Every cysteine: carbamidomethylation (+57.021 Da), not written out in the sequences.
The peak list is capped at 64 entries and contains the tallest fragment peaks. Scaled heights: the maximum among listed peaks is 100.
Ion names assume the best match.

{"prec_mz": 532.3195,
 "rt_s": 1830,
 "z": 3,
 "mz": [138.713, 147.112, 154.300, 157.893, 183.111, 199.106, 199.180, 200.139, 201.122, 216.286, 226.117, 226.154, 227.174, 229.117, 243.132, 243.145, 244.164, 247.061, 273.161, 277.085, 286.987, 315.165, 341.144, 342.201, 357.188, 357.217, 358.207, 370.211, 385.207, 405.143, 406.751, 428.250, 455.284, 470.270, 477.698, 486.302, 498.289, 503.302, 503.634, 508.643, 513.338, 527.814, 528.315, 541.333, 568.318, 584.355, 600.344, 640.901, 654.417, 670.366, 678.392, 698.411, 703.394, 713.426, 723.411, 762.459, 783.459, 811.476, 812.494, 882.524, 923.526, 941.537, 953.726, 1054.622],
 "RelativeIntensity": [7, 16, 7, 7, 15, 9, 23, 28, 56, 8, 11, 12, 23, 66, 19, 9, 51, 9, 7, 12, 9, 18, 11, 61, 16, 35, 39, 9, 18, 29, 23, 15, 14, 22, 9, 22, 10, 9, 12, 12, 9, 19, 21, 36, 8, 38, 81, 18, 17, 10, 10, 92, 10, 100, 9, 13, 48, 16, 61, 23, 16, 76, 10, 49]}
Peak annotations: y1 (147.112) | y2 (244.164) | y3 (358.207) | y4 (486.302) | y5 (600.344) | y6 (713.426) | y6^2 (357.217) | y7 (812.494) | y7^2 (406.751) | y8 (941.537) | y9 (1054.622) | y9^2 (527.814) | y10^2 (584.355) | y11^2 (640.901) | y12^2 (698.411) | y13^2 (762.459) | y13^3 (508.643) | b2 (200.139) | b3 (315.165) | b4 (428.250) | b5 (541.333) | b6 (654.417) | b7 (783.459) | b8 (882.524) | y2-H2O (226.154) | y8-H2O (923.526) | b2-NH3 (183.111) | a5 (513.338) | internal IL-CO (199.180) | internal DI-CO (201.122) | internal IL (227.174) | internal DI (229.117) | internal LE (243.132) | internal NK (243.145) | internal DIL (342.201) | internal NKN (357.188) | internal DILL (455.284) | internal LNKN (470.270) | y9^2 M+1 (528.315)
What it could be:
1. AKDILLEVLNKNPK (confidence 0.99)
Mods: none | Chemical formula: C72H127N19O21 | Theoretical neutral mass: 1593.9454 Da | Mass error: -5.5 ppm | From protein: MscS Mechanosensitive ion channel (Fjoh_1674, A5FJB5) | Neutral mass: 1593.937 Da | Order not fixed by the main ion series: none

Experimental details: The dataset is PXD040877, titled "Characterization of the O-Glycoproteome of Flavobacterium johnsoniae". Biological source: Flavobacterium johnsoniae UW101. Sample conditions: strain: UW101; material: soluble fraction; extract: SDS-PAGE gel bands, trypsin digest. Proteins were subjected to digestion with trypsin. Instrument | Orbitrap Fusion Lumos.